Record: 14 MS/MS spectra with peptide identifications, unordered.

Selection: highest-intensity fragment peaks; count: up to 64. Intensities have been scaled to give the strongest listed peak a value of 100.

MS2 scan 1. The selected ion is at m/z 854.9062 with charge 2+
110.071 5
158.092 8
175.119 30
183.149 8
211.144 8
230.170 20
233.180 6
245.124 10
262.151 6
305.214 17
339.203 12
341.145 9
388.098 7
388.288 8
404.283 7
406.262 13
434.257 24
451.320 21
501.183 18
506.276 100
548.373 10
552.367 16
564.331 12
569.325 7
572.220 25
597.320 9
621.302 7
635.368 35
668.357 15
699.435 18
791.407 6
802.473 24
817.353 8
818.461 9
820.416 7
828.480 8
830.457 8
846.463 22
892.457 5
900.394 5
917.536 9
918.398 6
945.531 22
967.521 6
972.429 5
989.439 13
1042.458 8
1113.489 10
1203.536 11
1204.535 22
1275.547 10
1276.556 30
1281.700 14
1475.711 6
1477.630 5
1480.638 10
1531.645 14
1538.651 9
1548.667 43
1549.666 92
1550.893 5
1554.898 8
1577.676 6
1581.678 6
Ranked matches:
#1 [+304.2071]-EYAC[+45.9877]TAVDMISR | 90%
Marked peaks:
158.092: y1-NH3
175.119: y1
245.124: y2-NH3
262.151: y2
305.214: cleaved tag
406.262: a1
434.257: b1
506.276: y4
569.325: a2
597.320: b2
621.302: y5
668.357: b3
791.407: y7
817.353: b4
892.457: y8
900.394: b5-H2O
918.398: b5
989.439: b6
1203.536: b8
1275.547: y11

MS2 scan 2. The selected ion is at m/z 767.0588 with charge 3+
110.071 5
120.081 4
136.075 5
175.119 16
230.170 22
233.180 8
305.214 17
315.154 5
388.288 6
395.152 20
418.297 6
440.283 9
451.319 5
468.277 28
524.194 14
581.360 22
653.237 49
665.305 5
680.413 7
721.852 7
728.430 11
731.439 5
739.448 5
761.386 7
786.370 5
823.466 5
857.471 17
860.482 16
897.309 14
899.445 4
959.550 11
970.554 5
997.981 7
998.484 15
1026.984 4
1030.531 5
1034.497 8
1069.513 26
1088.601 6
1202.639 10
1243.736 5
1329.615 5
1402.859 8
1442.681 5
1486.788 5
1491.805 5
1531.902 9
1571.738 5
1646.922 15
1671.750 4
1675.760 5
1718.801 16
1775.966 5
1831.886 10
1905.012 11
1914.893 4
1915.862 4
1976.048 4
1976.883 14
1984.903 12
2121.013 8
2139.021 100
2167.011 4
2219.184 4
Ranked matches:
#1 [+304.2071]-YLFELK[+304.2071]EDEEAC[+45.9877]R | 90%
Marked peaks:
120.081: immonium F
136.075: immonium Y
175.119: y1
305.214: cleaved tag
395.152: y3
440.283: a1
468.277: b1
524.194: y4
581.360: b2
653.237: y5
665.305: y8++
721.852: y9++
728.430: b3
761.386: precursor-NH3+++
786.370: y10++
857.471: b4
897.309: y7
970.554: b5
1329.615: y8
1402.859: b6
1442.681: y9
1531.902: b7
1571.738: y10
1646.922: b8
1718.801: y11
1775.966: b9
1831.886: y12
1905.012: b10
1976.048: b11

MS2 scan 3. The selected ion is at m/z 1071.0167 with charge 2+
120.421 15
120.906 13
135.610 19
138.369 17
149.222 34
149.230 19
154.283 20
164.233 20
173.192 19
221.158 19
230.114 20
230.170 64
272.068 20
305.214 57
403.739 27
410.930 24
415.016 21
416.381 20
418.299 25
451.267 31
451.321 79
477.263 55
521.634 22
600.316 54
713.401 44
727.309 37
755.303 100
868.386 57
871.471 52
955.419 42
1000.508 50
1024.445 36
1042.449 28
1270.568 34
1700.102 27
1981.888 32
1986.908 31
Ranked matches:
#1 [+304.2071]-GDC[+45.9877]EISSVEGTLC[+45.9877]K[+304.2071] | 90%
Marked peaks:
305.214: cleaved tag
451.321: y1
477.263: b2
600.316: y2
713.401: y3
727.309: a4
755.303: b4
868.386: b5
871.471: y5
955.419: b6
1000.508: y6
1024.445: b7-H2O
1042.449: b7
1270.568: b9

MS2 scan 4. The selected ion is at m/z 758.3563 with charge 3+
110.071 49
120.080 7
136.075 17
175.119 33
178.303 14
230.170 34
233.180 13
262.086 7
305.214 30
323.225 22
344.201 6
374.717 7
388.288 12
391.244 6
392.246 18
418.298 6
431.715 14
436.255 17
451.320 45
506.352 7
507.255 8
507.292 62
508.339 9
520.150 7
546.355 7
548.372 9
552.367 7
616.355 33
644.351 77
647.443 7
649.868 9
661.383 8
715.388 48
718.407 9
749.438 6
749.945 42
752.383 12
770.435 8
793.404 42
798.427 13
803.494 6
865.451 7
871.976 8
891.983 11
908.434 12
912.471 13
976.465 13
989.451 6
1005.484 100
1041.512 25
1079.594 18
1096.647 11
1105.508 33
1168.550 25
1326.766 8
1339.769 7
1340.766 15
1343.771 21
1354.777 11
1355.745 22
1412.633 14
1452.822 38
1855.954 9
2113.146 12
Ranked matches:
#1 [+304.2071]-MAHAM[+15.9949]NEYPDSC[+45.9877]AVLVR | 90%
Marked peaks:
110.071: immonium H
136.075: immonium Y
175.119: y1
262.086: int M[+15.9949]N
305.214: cleaved tag
431.715: b5++
436.255: b1
507.292: b2
520.150: int PDSC[+45.9877]A
616.355: a3
644.351: b3
715.388: b4
793.404: y7
798.427: b5-CH4SO
908.434: y8
912.471: b6-CH4SO
976.465: b6
1005.484: y9
1041.512: b7-CH4SO
1105.508: b7
1168.550: y10

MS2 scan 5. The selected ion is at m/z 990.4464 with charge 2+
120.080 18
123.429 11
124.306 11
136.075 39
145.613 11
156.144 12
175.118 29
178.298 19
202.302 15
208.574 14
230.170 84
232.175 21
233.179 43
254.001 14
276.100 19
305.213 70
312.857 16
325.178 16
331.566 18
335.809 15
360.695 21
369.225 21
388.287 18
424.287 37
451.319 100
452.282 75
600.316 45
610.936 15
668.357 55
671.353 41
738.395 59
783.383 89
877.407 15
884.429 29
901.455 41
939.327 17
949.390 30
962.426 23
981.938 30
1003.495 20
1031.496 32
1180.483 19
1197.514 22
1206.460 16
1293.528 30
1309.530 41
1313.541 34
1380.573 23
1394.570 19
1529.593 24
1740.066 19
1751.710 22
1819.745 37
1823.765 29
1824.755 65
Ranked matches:
#1 [+304.2071]-FTDDTFC[+45.9877]EAC[+45.9877]K[+304.2071] | 90%
Marked peaks:
120.080: immonium F
305.213: cleaved tag
424.287: a1
451.319: y1
452.282: b1
600.316: y2
668.357: b3
671.353: y3
783.383: b4
884.429: b5
949.390: y5
981.938: precursor-NH3++
1031.496: b6
1197.514: y7
1309.530: b8
1380.573: b9

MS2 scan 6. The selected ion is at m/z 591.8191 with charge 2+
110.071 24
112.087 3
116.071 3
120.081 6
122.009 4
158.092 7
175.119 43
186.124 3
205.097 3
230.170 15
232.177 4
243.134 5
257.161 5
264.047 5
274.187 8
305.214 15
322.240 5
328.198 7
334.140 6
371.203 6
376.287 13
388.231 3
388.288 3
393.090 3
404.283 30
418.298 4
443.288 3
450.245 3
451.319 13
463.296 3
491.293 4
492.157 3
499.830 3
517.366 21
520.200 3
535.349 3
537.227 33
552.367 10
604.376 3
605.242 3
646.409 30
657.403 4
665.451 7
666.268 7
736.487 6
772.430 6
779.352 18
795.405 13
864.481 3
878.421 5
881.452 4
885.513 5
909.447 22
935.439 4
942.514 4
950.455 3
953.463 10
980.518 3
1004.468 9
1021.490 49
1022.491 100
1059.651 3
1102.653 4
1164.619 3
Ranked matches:
#1 [+304.2071]-VIEC[+45.9877]NVR | 90%
Marked peaks:
112.087: immonium R-NH3
158.092: y1-NH3
175.119: y1
257.161: y2-NH3
274.187: y2
305.214: cleaved tag
371.203: y3-NH3
376.287: a1
388.231: y3
393.090: int EC[+45.9877]N
404.283: b1
492.157: int EC[+45.9877]NV
517.366: b2
520.200: y4-NH3
537.227: y4
646.409: b3
666.268: y5
779.352: y6
795.405: b4
881.452: a5
909.447: b5

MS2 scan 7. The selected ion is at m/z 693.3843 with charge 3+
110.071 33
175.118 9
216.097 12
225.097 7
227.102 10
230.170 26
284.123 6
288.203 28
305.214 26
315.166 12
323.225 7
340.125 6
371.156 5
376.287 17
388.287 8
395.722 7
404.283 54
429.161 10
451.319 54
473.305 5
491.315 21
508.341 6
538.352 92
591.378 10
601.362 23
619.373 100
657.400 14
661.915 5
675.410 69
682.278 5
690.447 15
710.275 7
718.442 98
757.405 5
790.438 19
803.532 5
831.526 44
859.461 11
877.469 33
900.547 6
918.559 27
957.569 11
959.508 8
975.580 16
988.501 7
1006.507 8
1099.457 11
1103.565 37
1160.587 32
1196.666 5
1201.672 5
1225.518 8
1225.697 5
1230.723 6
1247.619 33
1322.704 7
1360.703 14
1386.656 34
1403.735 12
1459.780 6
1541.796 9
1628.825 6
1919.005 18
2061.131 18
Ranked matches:
#1 (+304.21)-VSQVLSGPESDHSK(+304.21) | 99%
Marked peaks:
110.071: immonium H
216.097: int SQ
225.097: int HS
227.102: int PE
284.123: int GPE
305.214: cleaved tag
315.166: int SQV
340.125: int SDH
371.156: int SGPE
376.287: a1
395.722: y4++
404.283: b1
429.161: int PESD
451.319: y1
473.305: b2-H2O
491.315: b2
538.352: y2
591.378: a3
601.362: b3-H2O
619.373: b3
657.400: y3-H2O
675.410: y3
690.447: a4
718.442: b4
790.438: y4
803.532: a5
831.526: b5
859.461: y5-H2O
877.469: y5
900.547: b6-H2O
918.559: b6
957.569: b7-H2O
975.580: b7
988.501: y6-H2O
1006.507: y6
1103.565: y7
1160.587: y8
1201.672: b9
1247.619: y9
1360.703: y10
1403.735: b11
1459.780: y11

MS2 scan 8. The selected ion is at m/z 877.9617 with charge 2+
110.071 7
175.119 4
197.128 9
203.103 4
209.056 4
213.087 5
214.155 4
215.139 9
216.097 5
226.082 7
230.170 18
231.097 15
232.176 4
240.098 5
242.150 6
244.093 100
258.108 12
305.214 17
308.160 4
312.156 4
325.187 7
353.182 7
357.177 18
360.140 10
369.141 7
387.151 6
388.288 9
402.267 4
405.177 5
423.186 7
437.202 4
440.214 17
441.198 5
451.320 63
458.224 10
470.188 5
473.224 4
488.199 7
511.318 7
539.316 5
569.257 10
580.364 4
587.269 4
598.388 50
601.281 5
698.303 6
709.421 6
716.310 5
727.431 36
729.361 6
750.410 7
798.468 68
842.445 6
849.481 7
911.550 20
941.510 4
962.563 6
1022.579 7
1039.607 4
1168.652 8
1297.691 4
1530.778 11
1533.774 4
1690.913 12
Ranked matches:
#1 [+304.2071]-SFM[+15.9949]QVLC[+45.9877]EK[+304.2071] | 90%
Marked peaks:
305.214: cleaved tag
451.320: y1
511.318: a2
539.316: b2
580.364: y2
729.361: y3
750.410: b4-CH4SO
842.445: y4
849.481: b5-CH4SO
941.510: y5
962.563: b6-CH4SO

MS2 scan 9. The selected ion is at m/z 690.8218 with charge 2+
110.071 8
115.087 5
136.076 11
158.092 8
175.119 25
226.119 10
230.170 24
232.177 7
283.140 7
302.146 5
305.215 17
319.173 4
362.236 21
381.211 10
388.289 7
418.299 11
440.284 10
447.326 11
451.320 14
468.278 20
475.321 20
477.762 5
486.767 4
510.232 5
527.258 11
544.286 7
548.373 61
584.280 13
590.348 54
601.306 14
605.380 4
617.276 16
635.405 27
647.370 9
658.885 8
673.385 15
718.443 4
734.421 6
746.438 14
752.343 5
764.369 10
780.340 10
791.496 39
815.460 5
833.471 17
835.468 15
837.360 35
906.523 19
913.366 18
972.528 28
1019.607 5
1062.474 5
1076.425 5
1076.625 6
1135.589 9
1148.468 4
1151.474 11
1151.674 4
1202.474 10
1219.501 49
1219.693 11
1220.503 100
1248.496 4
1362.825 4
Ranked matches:
#1 [+304.2071]-YC[+45.9877]YGPQGSR | 90%
Marked peaks:
136.076: immonium Y
158.092: y1-NH3
175.119: y1
283.140: int GPQ
302.146: y3-NH3
305.215: cleaved tag
319.173: y3
440.284: a1
468.278: b1
527.258: y5-NH3
544.286: y5
584.280: y6-NH3
601.306: y6
617.276: b2
752.343: a3
764.369: y7
780.340: b3
837.360: b4
913.366: y8
1062.474: b6

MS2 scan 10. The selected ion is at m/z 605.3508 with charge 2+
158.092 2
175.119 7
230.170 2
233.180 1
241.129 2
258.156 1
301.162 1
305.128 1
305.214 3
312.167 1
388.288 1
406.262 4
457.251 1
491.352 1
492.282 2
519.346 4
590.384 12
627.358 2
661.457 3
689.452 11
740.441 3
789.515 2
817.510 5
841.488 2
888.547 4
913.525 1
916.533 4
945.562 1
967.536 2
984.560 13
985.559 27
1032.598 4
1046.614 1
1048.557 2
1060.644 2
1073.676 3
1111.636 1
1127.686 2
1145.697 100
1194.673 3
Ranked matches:
#1 (+304.21)-TLAVQAM(+15.99)R | 99%
Marked peaks:
158.092: y1-NH3
175.119: y1
258.156: y2-CH4SO
305.128: y2-NH3
305.214: cleaved tag
406.262: b1
457.251: y4-CH4SO
491.352: a2
519.346: b2
590.384: b3
627.358: y6-CH4SO
661.457: a4
689.452: b4
740.441: y7-CH4SO
789.515: a5
817.510: b5
888.547: b6

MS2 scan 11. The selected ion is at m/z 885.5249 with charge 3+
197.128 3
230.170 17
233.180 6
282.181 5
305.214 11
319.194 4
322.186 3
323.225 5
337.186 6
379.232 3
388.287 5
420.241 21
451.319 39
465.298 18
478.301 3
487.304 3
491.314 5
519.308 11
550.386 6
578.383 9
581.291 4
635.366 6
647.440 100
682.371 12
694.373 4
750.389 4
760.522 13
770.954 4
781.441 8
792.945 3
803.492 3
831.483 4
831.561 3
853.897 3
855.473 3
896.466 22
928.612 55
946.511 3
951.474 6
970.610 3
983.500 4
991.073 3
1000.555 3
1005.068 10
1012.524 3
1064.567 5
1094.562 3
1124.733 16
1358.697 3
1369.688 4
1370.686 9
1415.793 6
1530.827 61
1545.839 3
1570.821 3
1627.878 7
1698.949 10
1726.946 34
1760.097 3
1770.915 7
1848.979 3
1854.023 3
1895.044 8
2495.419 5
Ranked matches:
#1 (+304.21)-DVYVDSK(+304.21)DPVPALPVK(+304.21) | 99%
Marked peaks:
197.128: int PV
282.181: int PAL
305.214: cleaved tag
379.232: int PALP
420.241: b1
451.319: y1
478.301: int PVPAL
491.314: a2
519.308: b2
550.386: y2
635.366: int DSK(+304.21)
647.440: y3
682.371: b3
750.389: int DSK(+304.21)D
760.522: y4
781.441: b4
831.561: y5
896.466: b5
928.612: y6
983.500: b6
1124.733: y8
1415.793: b7
1530.827: b8
1627.878: b9
1698.949: a10
1726.946: b10
1895.044: b12

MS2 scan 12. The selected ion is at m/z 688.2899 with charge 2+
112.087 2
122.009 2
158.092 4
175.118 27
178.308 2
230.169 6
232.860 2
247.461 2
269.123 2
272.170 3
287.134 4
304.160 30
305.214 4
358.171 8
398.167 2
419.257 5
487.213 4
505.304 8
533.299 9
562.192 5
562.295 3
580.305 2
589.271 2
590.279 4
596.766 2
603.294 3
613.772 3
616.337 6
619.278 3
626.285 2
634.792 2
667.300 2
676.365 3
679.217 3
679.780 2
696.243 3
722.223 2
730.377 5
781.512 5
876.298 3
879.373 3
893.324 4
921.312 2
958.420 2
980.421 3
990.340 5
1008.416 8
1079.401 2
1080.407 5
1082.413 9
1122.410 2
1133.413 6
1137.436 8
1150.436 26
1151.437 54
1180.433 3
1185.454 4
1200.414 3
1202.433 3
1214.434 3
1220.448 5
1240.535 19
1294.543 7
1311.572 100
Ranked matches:
#1 [+304.2071]-NNM[+15.9949]NC[+45.9877]EER | 90%
Marked peaks:
112.087: immonium R-NH3
158.092: y1-NH3
175.118: y1
287.134: y2-NH3
304.160: y2
305.214: cleaved tag
419.257: b1
505.304: a2
533.299: b2
616.337: b3-CH4SO
679.217: y5-NH3
679.780: precursor-NH3++
696.243: y5
730.377: b4-CH4SO
879.373: b5-CH4SO
893.324: y7-CH4SO
1008.416: b6-CH4SO

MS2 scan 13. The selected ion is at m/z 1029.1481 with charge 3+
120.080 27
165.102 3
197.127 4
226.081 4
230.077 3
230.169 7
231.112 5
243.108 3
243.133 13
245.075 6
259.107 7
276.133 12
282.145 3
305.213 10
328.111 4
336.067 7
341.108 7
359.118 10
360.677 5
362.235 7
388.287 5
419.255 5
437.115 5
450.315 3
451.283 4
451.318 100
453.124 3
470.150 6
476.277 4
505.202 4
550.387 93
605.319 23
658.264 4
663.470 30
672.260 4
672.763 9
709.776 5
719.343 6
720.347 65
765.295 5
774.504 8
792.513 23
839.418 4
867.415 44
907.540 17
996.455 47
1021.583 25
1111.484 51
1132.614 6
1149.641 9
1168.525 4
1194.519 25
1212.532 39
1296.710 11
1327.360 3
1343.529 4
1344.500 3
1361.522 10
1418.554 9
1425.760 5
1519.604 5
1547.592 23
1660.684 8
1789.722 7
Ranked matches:
#1 [+304.2071]-GGGEDFEDTC[+45.9877]GELEFQNDEIVK[+304.2071] | 90%
Marked peaks:
120.080: immonium F
230.077: int ND
243.108: int QN
243.133: int EL
245.075: int ED
276.133: int FQ
305.213: cleaved tag
336.067: int C[+45.9877]GE
341.108: int NDE-H2O
359.118: int NDE
362.235: b1
419.255: b2
437.115: int TC[+45.9877]GE
451.318: y1
476.277: b3
505.202: int FQND
550.387: y2
605.319: b4
663.470: y3
720.347: b5
774.504: y4-H2O
792.513: y4
839.418: a6
867.415: b6
907.540: y5
996.455: b7
1021.583: y6
1111.484: b8
1132.614: y7-NH3
1149.641: y7
1194.519: b9-H2O
1212.532: b9
1296.710: y8
1343.529: b10-H2O
1361.522: b10
1418.554: b11
1425.760: y9
1519.604: a12
1547.592: b12
1660.684: b13
1789.722: b14

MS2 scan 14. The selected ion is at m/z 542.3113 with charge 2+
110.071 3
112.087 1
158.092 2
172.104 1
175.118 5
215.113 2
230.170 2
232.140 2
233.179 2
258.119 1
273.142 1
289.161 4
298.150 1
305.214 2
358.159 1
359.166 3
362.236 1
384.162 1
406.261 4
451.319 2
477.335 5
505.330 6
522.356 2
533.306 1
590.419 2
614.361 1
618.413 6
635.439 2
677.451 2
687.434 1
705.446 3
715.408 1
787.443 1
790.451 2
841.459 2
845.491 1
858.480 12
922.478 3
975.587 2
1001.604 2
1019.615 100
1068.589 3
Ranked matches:
#1 (+304.21)-TVISM(+15.99)GR | 99%
Marked peaks:
112.087: immonium R-NH3
158.092: y1-NH3
175.118: y1
215.113: y2-NH3
232.140: y2
305.214: cleaved tag
406.261: b1
477.335: a2
505.330: b2
533.306: precursor-H2O++
590.419: a3
614.361: y6-CH4SO
618.413: b3
677.451: a4
687.434: b4-H2O
705.446: b4

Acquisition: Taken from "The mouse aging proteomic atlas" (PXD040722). Sample origin: Mus musculus. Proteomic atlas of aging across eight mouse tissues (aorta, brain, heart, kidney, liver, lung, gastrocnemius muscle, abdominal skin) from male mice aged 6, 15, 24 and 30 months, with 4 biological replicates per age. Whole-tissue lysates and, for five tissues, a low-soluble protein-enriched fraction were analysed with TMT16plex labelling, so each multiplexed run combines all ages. The peptides result from digestion with trypsin. Measurements were performed with Orbitrap Fusion Lumos as the instrument.